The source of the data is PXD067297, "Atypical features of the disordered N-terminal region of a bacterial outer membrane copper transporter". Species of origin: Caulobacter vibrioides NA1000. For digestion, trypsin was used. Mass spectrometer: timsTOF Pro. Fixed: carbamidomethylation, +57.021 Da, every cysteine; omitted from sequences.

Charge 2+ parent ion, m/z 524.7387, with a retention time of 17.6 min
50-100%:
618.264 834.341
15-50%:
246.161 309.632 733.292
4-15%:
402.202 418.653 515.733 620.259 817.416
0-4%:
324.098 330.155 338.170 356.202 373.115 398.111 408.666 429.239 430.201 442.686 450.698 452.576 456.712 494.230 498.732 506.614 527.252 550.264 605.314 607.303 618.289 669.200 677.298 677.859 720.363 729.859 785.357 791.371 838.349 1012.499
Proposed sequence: TITDPCDAR
Confidence: fair
Runners-up: none close
Peak identities: {"y5": 618.264, "y5²⁺": 309.632, "y6": 733.292, "y7": 834.341, "y7-H2O²⁺": 408.666, "prec-H2O²⁺": 515.733, "int DPC": 373.115}